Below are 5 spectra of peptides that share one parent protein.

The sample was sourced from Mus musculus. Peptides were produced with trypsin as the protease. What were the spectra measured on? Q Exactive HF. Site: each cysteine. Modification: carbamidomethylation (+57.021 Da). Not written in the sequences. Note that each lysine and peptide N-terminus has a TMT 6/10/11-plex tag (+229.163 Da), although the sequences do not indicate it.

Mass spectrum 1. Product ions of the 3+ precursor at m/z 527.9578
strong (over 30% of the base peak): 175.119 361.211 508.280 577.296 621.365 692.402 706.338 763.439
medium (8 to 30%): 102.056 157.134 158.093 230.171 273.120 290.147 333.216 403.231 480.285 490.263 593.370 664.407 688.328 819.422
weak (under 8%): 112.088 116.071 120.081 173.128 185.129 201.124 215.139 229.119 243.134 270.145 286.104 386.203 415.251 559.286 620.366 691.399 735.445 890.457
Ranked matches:
  MFLAALESSLDR	confident
Peak annotations:
imm. E	102.056
imm. R-NH3	112.088
imm. F	120.081
internal LA-CO	157.134
y(1)-NH3	158.093
internal SL-CO	173.128
y(1)	175.119
internal LA	185.129
internal SL	201.124
internal LE-CO	215.139
internal LD	229.119
cleaved tag	230.171
internal LE	243.134
y(2)-NH3	273.120
y(2)	290.147
a(1)	333.216
b(1)	361.211
y(3)-NH3	386.203
y(3)	403.231
a(2)	480.285
y(4)	490.263
b(2)	508.280
y(5)-H2O	559.286
y(5)	577.296
a(3)	593.370
b(3)	621.365
a(4)	664.407
y(6)-H2O	688.328
b(4)	692.402
y(6)	706.338
a(5)	735.445
b(5)	763.439
y(7)	819.422
y(8)	890.457

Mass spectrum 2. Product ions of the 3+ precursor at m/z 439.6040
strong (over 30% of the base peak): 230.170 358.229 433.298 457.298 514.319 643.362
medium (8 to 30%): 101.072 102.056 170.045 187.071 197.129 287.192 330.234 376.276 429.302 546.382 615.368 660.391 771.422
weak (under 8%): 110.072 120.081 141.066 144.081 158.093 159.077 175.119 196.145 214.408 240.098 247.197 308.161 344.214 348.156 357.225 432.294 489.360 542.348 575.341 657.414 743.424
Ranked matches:
  GAVGEQLGK	confident
Peak annotations:
imm. Q	101.072
imm. E	102.056
internal GE-CO	159.077
internal GE	187.071
cleaved tag	230.170
b(1)	287.192
a(2)	330.234
b(2)	358.229
y(1)	376.276
a(3)	429.302
y(2)	433.298
b(3)	457.298
b(4)	514.319
y(3)	546.382
a(5)	615.368
b(5)	643.362
y(4)-NH3	657.414
a(6)	743.424
b(6)	771.422

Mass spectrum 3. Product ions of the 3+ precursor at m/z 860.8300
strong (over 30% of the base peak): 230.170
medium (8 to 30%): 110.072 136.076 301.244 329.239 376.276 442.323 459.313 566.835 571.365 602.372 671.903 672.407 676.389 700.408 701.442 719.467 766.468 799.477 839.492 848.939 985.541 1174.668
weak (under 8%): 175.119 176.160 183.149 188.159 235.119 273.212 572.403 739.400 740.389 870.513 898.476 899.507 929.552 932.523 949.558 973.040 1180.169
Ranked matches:
  VLEEVADKPQTEFLM(+15.99)K	confident
Peak annotations:
cleaved tag	230.170
a(1)	301.244
b(1)	329.239
y(1)	376.276
b(2)	442.323
y(2)-CH4SO	459.313
b(3)	571.365
b(8)++	671.903
b(8)++ isotope	672.407
b(4)	700.408
y(4)-CH4SO	719.467
b(5)	799.477
prec-CH4SO+++	839.492
b(6)	870.513
b(12)++	899.507
y(12)-NH3++	932.523
y(6)-CH4SO	949.558
b(13)++	973.040
b(7)	985.541
y(8)-CH4SO	1174.668
Likely also present: TTGIVLDSGDGVTHNVPIYEGYALPHAIM(+15.99)R (4+, m/z 861.20): y(1) 175.119, b(4) 602.372, b(5) 701.442, y(6) 740.389, b(7) 929.552

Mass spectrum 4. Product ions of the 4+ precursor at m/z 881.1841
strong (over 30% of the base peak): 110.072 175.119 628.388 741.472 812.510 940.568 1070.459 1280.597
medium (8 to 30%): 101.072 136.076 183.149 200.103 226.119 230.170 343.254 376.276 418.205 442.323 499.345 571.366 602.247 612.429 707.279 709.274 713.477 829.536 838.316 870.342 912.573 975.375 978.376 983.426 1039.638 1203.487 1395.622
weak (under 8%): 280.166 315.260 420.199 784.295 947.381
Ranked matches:
  LVEGLAQVPQGHCEEHLDPLSIYCEQDR	confident
Peak annotations:
imm. Q	101.072
imm. H	110.072
imm. Y	136.076
y(1)	175.119
internal AQ	200.103
internal PQ	226.119
cleaved tag	230.170
a(1)	315.260
b(1)	343.254
y(3)	418.205
internal PQGH	420.199
b(2)	442.323
b(3)	571.366
b(4)	628.388
y(5)	707.279
internal PQGHCE	709.274
a(5)	713.477
b(5)	741.472
b(6)	812.510
y(6)	870.342
a(7)	912.573
b(7)	940.568
y(7)	983.426
b(8)	1039.638
y(8)	1070.459
y(10)	1280.597
y(11)	1395.622

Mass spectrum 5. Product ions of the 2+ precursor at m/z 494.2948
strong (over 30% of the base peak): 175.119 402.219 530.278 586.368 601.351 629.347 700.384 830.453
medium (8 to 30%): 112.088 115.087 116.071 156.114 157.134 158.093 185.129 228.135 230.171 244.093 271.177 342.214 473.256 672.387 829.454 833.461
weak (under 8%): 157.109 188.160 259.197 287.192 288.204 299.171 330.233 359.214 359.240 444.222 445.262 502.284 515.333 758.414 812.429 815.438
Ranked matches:
  GDAGVALR	confident
Peak annotations:
imm. R-NH3	112.088
y(1)-H2O	157.109
internal AL-CO	157.134
y(1)-NH3	158.093
y(1)	175.119
internal AL	185.129
internal AGV	228.135
cleaved tag	230.171
internal DAG	244.093
a(1)	259.197
y(2)-NH3	271.177
b(1)	287.192
y(2)	288.204
internal AGVA	299.171
y(3)-NH3	342.214
y(3)	359.240
b(2)	402.219
a(3)	445.262
b(3)	473.256
a(4)	502.284
y(5)	515.333
b(4)	530.278
y(6)	586.368
a(5)	601.351
b(5)	629.347
a(6)	672.387
b(6)	700.384

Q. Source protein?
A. Tripartite motif-containing protein 72 (Trim72, Q1XH17).

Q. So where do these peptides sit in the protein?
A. LVEGLAQVPQGHCEEHLDPLSIYCEQDR (74-101), GAVGEQLGK (170-178), MFLAALESSLDR (181-192), GDAGVALR (199-206), VLEEVADKPQTEFLMK (225-240).

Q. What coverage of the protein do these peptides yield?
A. Sequence coverage is 15% (73 of 477 residues).